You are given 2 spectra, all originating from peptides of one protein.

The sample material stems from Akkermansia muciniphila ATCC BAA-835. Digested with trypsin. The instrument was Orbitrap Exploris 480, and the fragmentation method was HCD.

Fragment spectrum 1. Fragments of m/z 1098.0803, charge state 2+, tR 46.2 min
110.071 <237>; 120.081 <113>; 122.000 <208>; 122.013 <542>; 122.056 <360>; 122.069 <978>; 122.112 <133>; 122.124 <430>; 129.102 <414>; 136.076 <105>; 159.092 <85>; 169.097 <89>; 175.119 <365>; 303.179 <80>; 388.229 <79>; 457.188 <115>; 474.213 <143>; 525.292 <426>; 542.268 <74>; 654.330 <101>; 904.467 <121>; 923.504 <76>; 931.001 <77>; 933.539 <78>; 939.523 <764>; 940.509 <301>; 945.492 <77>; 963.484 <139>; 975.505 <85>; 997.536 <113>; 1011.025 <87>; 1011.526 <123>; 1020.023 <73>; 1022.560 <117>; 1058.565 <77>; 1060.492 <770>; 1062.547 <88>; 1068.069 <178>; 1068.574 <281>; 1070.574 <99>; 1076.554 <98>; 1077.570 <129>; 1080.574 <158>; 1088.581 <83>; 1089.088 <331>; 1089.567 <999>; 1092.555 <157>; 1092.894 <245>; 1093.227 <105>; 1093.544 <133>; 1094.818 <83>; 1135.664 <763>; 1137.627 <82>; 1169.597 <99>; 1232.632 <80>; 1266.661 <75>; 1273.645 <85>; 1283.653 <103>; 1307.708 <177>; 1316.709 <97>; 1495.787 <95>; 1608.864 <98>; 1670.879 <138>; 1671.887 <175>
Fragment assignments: 175.119 y(1) +R, 388.229 y(4) +AAA, 525.292 y(5) +H, 654.330 y(6) +E, 923.504 y(9) +GLV, 1022.560 y(10) +V, 1135.664 y(11) +I, 1307.708 y(13) +GD, 1495.787 y(15) +GM, 1608.864 y(16) +L, 939.523 y(18)++ +RI, 474.213 b(4), 1060.492 b(10), 1670.879 b(16), 904.467 b(17)++ +H, 975.505 b(19)++ +AA, 1011.025 b(20)++ +A, 931.001 y(18)-NH3++, 457.188 b(4)-NH3, 1089.088 precursor-H2O++, 1089.567 precursor-NH3++, 110.071 immonium H, 1011.526 b(20)++ iso1, 1671.887 b(16) iso1
Peptide: MADRILGMGDIVGLVEHAAAR - 0.99

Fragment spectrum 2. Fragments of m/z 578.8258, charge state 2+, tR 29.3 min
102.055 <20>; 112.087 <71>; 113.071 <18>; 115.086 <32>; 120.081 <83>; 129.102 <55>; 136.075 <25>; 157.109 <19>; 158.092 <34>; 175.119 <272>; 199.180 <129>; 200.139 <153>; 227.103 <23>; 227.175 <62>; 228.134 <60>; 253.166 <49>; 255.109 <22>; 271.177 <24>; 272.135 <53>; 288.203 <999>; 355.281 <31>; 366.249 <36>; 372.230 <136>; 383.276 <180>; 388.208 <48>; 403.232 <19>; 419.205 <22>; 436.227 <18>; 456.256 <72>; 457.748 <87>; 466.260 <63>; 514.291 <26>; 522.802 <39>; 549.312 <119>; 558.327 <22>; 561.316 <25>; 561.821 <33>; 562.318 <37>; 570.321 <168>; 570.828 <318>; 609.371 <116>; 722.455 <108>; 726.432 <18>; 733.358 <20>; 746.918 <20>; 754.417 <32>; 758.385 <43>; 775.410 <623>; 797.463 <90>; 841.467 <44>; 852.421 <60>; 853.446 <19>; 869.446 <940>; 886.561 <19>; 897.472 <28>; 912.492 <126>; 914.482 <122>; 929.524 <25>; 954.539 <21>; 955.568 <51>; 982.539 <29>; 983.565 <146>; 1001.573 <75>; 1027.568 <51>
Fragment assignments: 175.119 y(1) +R, 288.203 y(2) +I, 403.232 y(3) +D, 372.230 y(6)++ +ALR, 929.524 y(8) +AD, 228.134 b(2) +NI, 754.417 b(7), 869.446 b(8) +D, 982.539 b(9) +I, 157.109 y(1)-H2O, 158.092 y(1)-NH3, 726.432 y(6)-NH3, 912.492 y(8)-NH3, 456.256 y(8)-H2O++, 852.421 b(8)-NH3, 200.139 a(2), 271.177 a(3), 954.539 a(9), 272.135 internal RD, 112.087 immonium R-NH3
Peptide: NIADALRDIR - 0.99

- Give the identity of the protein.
  Signal recognition particle protein (ffh, B2UPS9).

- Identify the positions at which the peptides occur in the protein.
  NIADALRDIR (26-35), MADRILGMGDIVGLVEHAAAR (288-308).

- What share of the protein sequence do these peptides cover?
  Covered: 31 of 479 residues = 6%.